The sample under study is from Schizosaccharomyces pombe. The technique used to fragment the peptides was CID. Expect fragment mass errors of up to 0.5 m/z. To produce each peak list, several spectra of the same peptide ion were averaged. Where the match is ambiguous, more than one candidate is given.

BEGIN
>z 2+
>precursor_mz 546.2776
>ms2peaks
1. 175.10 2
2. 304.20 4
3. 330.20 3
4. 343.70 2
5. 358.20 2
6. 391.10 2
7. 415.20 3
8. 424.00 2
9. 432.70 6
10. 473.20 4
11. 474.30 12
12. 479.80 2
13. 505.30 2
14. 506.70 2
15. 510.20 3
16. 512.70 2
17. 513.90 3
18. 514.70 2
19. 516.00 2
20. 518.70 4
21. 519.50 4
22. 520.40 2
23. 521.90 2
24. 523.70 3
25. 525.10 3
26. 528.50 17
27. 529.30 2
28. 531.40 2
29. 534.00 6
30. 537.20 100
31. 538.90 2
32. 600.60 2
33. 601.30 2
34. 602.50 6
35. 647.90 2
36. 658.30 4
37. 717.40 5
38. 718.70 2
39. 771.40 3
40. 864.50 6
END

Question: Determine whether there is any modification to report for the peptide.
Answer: No.

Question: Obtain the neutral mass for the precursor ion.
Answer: 1090.541 Da, found by subtracting 1.00728 from the m/z and multiplying the difference by 2.

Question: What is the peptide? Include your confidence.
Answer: {"QVFDQGLER": "99%"}

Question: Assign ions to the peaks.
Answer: 304.20 -> y2 | 358.20 -> b3-NH3 | 432.70 -> y7++ | 473.20 -> b4-NH3 | 474.30 -> y4 | 537.20 -> parent-H2O++ | 601.30 -> b5-NH3 | 602.50 -> y5 | 658.30 -> b6-NH3 | 717.40 -> y6 | 771.40 -> b7-NH3 | 864.50 -> y7